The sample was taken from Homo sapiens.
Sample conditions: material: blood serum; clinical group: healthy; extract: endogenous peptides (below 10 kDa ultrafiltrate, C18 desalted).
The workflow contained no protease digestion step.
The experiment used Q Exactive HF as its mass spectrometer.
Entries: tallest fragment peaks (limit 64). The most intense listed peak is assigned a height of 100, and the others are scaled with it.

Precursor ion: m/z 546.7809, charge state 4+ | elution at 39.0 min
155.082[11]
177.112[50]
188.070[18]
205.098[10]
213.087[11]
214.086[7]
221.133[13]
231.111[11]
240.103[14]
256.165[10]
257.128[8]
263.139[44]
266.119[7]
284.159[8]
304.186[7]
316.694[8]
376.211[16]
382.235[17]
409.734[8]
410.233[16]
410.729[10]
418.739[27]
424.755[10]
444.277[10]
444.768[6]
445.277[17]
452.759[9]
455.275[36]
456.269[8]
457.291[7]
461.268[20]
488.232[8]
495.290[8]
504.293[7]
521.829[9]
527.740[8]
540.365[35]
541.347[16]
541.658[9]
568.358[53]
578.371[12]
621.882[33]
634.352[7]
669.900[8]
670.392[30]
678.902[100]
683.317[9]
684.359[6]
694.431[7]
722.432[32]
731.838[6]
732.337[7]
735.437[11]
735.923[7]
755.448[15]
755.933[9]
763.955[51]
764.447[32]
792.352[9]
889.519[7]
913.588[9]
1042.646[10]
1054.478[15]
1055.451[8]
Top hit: RQLGLPGPPDVPDHAAYHPF
Certainty: 0.90
Modified residues: none | Formula: C101H146N28O27 | Calculated mass: 2183.0912 Da | Precursor error: +1.5 ppm | Intensity explained: 24% | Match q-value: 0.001 | Source protein: Inter-alpha-trypsin inhibitor heavy chain H4 (ITIH4, Q14624) | Precursor neutral mass: 2183.094 Da
Matched peaks: {"568.36": "b5", "263.14": "y2", "455.28": "b4", "540.37": "a5", "722.43": "b7", "1054.48": "y9", "683.32": "y12^2", "488.23": "y13^3", "527.74": "y9^2", "732.34": "y13^2 iso1", "731.84": "y13^2"}